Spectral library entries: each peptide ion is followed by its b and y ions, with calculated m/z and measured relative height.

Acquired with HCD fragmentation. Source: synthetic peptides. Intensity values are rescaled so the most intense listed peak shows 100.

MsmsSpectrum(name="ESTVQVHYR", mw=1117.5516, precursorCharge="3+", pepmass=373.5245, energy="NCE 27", peakList={
    175.119: (15, "y1"),
    217.082: (3, "b2"),
    238.124: (30, "y3(2+)"),
    287.658: (21, "y4(2+)"),
    338.182: (45, "y2"),
    351.688: (42, "y5(2+)"),
    401.222: (100, "y6(2+)"),
    451.746: (23, "y7(2+)"),
    475.241: (77, "y3"),
    495.262: (8, "y8(2+)"),
    574.310: (73, "y4"),
    702.368: (65, "y5"),
    801.437: (6, "y6")
})

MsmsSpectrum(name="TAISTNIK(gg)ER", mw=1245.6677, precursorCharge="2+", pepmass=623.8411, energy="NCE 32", peakList={
    173.092: (32, "b2"),
    175.119: (6, "y1"),
    286.176: (6, "b3"),
    304.162: (5, "y2"),
    373.208: (2, "b4"),
    437.741: (3, "y6(2+)"),
    481.257: (3, "y7(2+)"),
    537.799: (4, "y8(2+)"),
    546.299: (17, "y3"),
    588.299: (1, "b6"),
    659.383: (11, "y4"),
    773.426: (22, "y5"),
    874.474: (30, "y6"),
    961.506: (100, "y7"),
    1074.590: (24, "y8")
})

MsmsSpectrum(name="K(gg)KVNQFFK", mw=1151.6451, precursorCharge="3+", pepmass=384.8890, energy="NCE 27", peakList={
    147.113: (75, "y1"),
    221.128: (4, "y3(2+)"),
    285.158: (4, "y4(2+)"),
    294.181: (84, "y2"),
    342.179: (7, "y5(2+)"),
    441.250: (100, "y3"),
    455.761: (33, "y7(2+)"),
    470.309: (7, "b3"),
    569.308: (38, "y4"),
    683.351: (48, "y5"),
    712.410: (7, "b5"),
    782.420: (94, "y6"),
    859.478: (5, "b6"),
    910.515: (56, "y7")
})

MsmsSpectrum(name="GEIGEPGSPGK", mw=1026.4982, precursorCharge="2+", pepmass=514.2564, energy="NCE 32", peakList={
    147.113: (3, "y1"),
    187.071: (33, "b2"),
    204.134: (4, "y2"),
    271.650: (4, "y6(2+)"),
    300.155: (14, "b3"),
    301.187: (46, "y3"),
    357.177: (4, "b4"),
    388.219: (6, "y4"),
    421.224: (4, "y9(2+)"),
    445.241: (4, "y5"),
    486.219: (3, "b5"),
    542.293: (100, "y6"),
    671.336: (6, "y7"),
    727.326: (1, "b8"),
    728.357: (54, "y8"),
    841.441: (15, "y9")
})

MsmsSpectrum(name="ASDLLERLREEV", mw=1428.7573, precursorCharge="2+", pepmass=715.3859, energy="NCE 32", peakList={
    118.086: (9, "y1"),
    159.076: (4, "b2"),
    274.103: (22, "b3"),
    387.187: (11, "b4"),
    401.233: (26, "y6(2+)"),
    465.754: (4, "y7(2+)"),
    500.271: (5, "b5"),
    522.296: (3, "y8(2+)"),
    527.804: (14, "b9(2+)"),
    532.273: (4, "y4"),
    578.838: (100, "y9(2+)"),
    592.325: (11, "b10(2+)"),
    636.351: (7, "y10(2+)"),
    645.357: (8, "y5"),
    656.846: (34, "b11(2+)"),
    785.415: (8, "b7"),
    801.458: (3, "y6"),
    898.499: (3, "b8")
})

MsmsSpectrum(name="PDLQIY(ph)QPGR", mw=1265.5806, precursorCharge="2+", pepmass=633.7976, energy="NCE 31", peakList={
    175.119: (16, "y1"),
    213.087: (94, "b2"),
    232.140: (4, "y2"),
    326.171: (38, "b3"),
    329.193: (40, "y3"),
    454.230: (42, "b4"),
    457.252: (14, "y4"),
    527.758: (5, "y8(2+)"),
    567.314: (10, "b5"),
    585.271: (5, "y9(2+)"),
    700.281: (90, "y5"),
    810.343: (6, "b6"),
    813.365: (100, "y6"),
    938.402: (4, "b7"),
    941.424: (12, "y7"),
    1054.508: (36, "y8"),
    1169.535: (32, "y9")
})

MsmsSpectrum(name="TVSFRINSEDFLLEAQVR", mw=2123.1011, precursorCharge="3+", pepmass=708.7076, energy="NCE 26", peakList={
    175.119: (8, "y1"),
    201.123: (23, "b2"),
    274.187: (6, "y2"),
    288.155: (2, "b3"),
    358.208: (7, "y6(2+)"),
    402.246: (12, "y3"),
    414.751: (4, "y7(2+)"),
    473.283: (45, "y4"),
    488.285: (2, "y8(2+)"),
    517.767: (1, "b9(2+)"),
    575.280: (22, "b10(2+)"),
    591.325: (3, "b5"),
    602.326: (91, "y5"),
    648.815: (20, "b11(2+)"),
    704.409: (2, "b6"),
    705.357: (12, "b12(2+)"),
    715.410: (100, "y6"),
    761.899: (3, "b13(2+)"),
    818.452: (4, "b7"),
    826.420: (2, "b14(2+)"),
    828.494: (26, "y7"),
    905.484: (2, "b8"),
    918.984: (4, "y15(2+)"),
    962.500: (78, "y16(2+)"),
    975.562: (7, "y8"),
    1034.526: (5, "b9"),
    1090.589: (7, "y9"),
    1149.553: (33, "b10"),
    1296.622: (32, "b11"),
    1409.706: (17, "b12"),
    1522.790: (1, "b13")
})

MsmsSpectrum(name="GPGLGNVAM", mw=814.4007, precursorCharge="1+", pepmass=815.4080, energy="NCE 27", peakList={
    155.081: (8, "b2"),
    212.103: (12, "b3"),
    221.095: (5, "y2"),
    320.164: (5, "y3"),
    325.187: (27, "b4"),
    382.208: (18, "b5"),
    434.207: (12, "y4"),
    491.228: (8, "y5"),
    496.251: (27, "b6"),
    595.320: (100, "b7"),
    604.312: (10, "y6"),
    661.334: (8, "y7"),
    666.357: (77, "b8"),
    758.387: (12, "y8")
})

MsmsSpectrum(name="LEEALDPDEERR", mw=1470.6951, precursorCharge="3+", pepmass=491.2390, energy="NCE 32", peakList={
    175.119: (4, "y1"),
    243.134: (11, "b2"),
    295.156: (8, "y4(2+)"),
    331.220: (4, "y2"),
    372.177: (1, "b3"),
    401.196: (100, "y6(2+)"),
    458.710: (4, "y7(2+)"),
    460.263: (1, "y3"),
    515.252: (5, "y8(2+)"),
    550.770: (11, "y9(2+)"),
    589.305: (3, "y4"),
    615.291: (23, "y10(2+)"),
    679.813: (11, "y11(2+)"),
    801.385: (4, "y6")
})

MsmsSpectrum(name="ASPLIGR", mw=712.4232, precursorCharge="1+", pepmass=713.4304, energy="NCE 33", peakList={
    175.119: (71, "y1"),
    256.129: (25, "b3"),
    345.224: (10, "y3"),
    369.213: (100, "b4"),
    482.297: (32, "b5"),
    555.361: (26, "y5")
})